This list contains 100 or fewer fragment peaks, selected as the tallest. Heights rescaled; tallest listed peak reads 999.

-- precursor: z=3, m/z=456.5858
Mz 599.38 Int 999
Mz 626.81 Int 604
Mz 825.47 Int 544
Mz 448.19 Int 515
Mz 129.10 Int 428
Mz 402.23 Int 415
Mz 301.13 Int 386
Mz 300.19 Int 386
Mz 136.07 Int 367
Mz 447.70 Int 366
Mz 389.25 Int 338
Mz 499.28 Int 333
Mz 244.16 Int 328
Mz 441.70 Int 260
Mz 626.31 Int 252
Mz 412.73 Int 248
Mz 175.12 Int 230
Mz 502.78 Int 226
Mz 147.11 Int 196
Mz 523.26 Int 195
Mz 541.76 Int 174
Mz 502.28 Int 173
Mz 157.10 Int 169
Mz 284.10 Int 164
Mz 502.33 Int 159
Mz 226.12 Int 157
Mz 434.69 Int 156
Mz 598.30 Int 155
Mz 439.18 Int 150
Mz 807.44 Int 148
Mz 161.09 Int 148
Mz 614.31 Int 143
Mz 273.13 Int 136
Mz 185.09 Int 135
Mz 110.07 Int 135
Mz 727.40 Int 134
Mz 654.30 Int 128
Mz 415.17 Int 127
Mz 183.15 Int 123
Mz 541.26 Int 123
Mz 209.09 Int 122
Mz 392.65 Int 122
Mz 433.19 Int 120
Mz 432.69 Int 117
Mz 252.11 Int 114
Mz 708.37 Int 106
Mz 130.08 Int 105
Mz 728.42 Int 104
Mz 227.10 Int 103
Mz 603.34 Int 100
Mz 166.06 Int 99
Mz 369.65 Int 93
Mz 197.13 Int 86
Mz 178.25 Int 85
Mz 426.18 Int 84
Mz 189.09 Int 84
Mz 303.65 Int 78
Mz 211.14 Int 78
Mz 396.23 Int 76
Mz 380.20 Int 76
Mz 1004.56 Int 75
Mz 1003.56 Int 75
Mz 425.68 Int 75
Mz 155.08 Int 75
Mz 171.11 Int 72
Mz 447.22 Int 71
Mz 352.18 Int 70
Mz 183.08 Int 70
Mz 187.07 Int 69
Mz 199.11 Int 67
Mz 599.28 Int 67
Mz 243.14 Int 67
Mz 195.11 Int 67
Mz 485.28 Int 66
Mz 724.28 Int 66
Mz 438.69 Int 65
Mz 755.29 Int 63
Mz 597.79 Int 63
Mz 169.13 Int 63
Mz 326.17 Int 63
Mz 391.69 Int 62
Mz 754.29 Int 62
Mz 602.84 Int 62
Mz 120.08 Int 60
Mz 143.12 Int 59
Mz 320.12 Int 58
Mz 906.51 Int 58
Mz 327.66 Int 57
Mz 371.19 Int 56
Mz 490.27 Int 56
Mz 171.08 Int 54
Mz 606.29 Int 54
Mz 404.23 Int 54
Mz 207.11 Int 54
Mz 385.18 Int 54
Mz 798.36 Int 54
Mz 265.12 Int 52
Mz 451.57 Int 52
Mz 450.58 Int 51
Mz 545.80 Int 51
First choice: YHNKPEPLTLR
Certainty: firm, 99%
Alternative assignments: nothing close
Elemental formula: C62H98N18O17
Calculated mass: 1366.7357 Da
Precursor mass error: -0.1 ppm
Share of listed intensity explained: 30%
Bonds covered: 9 of 10
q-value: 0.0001
Precursor neutral mass: 1366.736 Da
Interpreted peaks:
imm H: 110.07
imm Y: 136.07
y1+: 175.12
a2+: 273.13
y5++: 300.19
b2+: 301.13
int HNK: 380.20
b6++: 385.18
y3+: 389.25
y10+++: 402.23
b3+: 415.17
prec-H2O+++: 450.58
y4+: 502.33
y5+: 599.38
y10++: 602.84
y6+: 728.42
y7+: 825.47

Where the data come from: Sample conditions: organism: Saccharomyces cerevisiae. The protease here was trypsin. The technique used to fragment the peptides was HCD.